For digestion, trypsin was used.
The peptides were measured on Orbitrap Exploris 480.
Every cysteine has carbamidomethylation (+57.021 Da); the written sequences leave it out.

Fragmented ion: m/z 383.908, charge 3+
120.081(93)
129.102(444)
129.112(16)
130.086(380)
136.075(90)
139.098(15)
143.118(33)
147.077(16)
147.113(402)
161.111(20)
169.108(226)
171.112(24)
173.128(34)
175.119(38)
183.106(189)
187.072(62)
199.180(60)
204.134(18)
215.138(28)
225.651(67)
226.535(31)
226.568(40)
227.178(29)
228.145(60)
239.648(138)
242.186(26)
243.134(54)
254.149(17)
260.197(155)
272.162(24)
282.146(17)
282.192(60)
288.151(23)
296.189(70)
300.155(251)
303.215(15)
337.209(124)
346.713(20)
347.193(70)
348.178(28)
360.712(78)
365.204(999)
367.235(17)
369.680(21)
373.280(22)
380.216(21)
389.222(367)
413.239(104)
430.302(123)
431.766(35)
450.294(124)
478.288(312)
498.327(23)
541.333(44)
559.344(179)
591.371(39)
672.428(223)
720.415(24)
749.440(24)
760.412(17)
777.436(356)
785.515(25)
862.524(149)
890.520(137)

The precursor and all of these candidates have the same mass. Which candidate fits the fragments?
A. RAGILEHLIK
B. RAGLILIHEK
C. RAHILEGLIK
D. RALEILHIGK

Option C: RAHILEGLIK. How many b and y ions match? 7 for A, 2 for B, 19 for C and 3 for D.

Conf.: very strong, 99%
Peak annotations: 129.102 -> y1-18, 129.112 -> a1, 130.086 -> y1-17, 143.118 -> internal GL-28, 147.113 -> y1, 171.112 -> internal GL, 183.106 -> b3(2+), 187.072 -> internal EG, 215.138 -> internal LE-28, 228.145 -> b2, 239.648 -> b4(2+), 242.186 -> y2-18, 243.134 -> internal LE, 260.197 -> y2, 282.146 -> internal LEG-18, 296.189 -> b5(2+), 300.155 -> internal LEG, 337.209 -> a3, 347.193 -> b3-18, 348.178 -> b3-17, 360.712 -> b6(2+), 365.204 -> b3, 373.280 -> y3, 380.216 -> b7-18(2+), 389.222 -> b7(2+), 413.239 -> internal ILEG, 430.302 -> y4, 450.294 -> a4, 478.288 -> b4, 541.333 -> y5-18, 559.344 -> y5, 591.371 -> b5, 672.428 -> y6, 720.415 -> b6, 749.440 -> a7, 760.412 -> b7-17, 777.436 -> b7, 785.515 -> y7, 862.524 -> a8, 890.520 -> b8